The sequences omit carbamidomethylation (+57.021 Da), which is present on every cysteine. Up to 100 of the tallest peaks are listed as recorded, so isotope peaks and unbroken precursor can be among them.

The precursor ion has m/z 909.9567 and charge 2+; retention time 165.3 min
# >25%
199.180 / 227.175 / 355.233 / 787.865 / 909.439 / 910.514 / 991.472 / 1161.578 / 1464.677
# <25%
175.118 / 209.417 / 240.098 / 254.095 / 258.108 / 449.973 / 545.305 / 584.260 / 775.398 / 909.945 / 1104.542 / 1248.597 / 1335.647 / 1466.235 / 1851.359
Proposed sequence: LLQESSGLSETELQER (0.99)
Modified residues: none | Calculated monoisotopic mass: 1817.9007 Da | Intensity explained: 75% | Source protein: von Willebrand factor A domain-containing protein 8 (TRIADDRAFT_52086, B3RLQ7) | Protein positions: 531-546 | Stretches of unproven order: S9-E10, T11-E12, L13-E15
Fragment assignments: y1 at 175.118; y4 at 545.305; y6 at 775.398; y8 at 991.472; y9 at 1104.542; y10 at 1161.578; y11 at 1248.597; y12 at 1335.647; y13 at 1464.677; b2 at 227.175; b3 at 355.233; y14-18^2+ at 787.865; a2 at 199.180; int(QE-18) at 240.098; int(QE) at 258.108

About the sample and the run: Source organism: Trichoplax sp. H2. Recorded for this sample: material: whole animals. Protease used: trypsin. Instrument: Q Exactive; fragmentation: HCD.